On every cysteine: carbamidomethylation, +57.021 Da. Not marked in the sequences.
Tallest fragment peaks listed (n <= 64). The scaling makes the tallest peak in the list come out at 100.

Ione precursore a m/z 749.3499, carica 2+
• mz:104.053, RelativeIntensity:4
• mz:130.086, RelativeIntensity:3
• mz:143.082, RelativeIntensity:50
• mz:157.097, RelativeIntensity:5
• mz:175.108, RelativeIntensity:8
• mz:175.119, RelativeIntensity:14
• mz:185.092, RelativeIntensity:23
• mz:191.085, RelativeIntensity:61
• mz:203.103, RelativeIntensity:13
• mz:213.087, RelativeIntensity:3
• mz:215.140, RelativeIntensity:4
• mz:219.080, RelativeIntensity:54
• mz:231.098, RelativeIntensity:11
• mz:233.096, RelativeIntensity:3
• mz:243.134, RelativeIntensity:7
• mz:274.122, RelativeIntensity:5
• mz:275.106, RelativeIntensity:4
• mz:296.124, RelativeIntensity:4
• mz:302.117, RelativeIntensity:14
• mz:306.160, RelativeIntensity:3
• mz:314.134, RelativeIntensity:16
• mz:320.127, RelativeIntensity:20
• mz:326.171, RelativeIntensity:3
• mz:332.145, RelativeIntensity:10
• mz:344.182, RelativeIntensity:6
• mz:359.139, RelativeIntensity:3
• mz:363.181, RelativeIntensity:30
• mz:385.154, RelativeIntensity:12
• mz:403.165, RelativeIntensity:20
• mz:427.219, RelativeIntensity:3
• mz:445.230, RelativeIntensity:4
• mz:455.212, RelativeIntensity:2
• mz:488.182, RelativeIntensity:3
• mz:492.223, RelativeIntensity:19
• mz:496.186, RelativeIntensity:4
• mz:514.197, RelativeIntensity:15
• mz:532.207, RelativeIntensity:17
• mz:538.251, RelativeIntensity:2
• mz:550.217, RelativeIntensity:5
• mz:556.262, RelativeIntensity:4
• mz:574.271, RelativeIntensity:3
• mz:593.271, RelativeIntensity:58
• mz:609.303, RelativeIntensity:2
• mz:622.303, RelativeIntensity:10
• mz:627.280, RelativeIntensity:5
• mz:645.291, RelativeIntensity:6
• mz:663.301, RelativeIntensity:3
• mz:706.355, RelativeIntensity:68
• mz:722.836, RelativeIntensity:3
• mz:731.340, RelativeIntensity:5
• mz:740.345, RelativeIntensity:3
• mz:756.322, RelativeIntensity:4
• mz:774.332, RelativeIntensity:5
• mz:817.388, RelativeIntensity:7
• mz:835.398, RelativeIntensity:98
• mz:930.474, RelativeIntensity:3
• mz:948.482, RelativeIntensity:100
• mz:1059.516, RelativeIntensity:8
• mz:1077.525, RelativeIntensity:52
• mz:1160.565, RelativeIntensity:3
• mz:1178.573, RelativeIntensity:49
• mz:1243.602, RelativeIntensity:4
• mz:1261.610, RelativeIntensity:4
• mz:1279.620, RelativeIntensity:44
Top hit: SMTTELEITEGMR (prob. 99%)
PTMs: none; Elemental formula: C60H104N16O24S2; Calculated monoisotopic mass: 1496.6851 Da; Error: +0.1 ppm; Intensity explained: 85%; Bond coverage: 11 of 12; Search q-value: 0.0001; Source protein: Chaperonin GroEL 1 (groEL1, Q05972); Protein's organism: Synechocystis sp.; Observed mass: 1496.685 Da; Residues whose order the peaks leave open: S1-M2
Fragment matches: 175.119 y1, 306.160 y2, 363.181 y3, 492.223 y4, 593.271 y5, 706.355 y6, 835.398 y7, 948.482 y8, 1077.525 y9, 1178.573 y10, 1279.620 y11, 219.080 b2, 320.127 b3, 550.217 b5, 663.301 b6, 817.388 y7-H2O, 930.474 y8-H2O, 1059.516 y9-H2O, 1160.565 y10-H2O, 1261.610 y11-H2O, 302.117 b3-H2O, 403.165 b4-H2O, 532.207 b5-H2O, 645.291 b6-H2O, 774.332 b7-H2O, 191.085 a2, 740.345 precursor-H2O++, 175.108 int. TT-CO, 185.092 int. TT-H2O, 203.103 int. TT, 213.087 int. TE-H2O, 215.140 int. IT, 231.098 int. TE, 233.096 int. MT, 243.134 int. EL, 314.134 int. TTE-H2O, 326.171 int. TEL-H2O, 332.145 int. TTE, 344.182 int. TEL, 445.230 int. TTEL, 104.053 imm. M

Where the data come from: Sampled organism(s): Synechocystis sp. PCC 6803 substr. GT-I. The sample: strain: PCC 6803 substrain GT-I; material: cells; medium: BG-11; setting: turbidostat photobioreactor, artificial day-night light regime, 7% CO2. Digestion protease: trypsin. Recorded with HCD fragmentation (instrument: Q Exactive HF).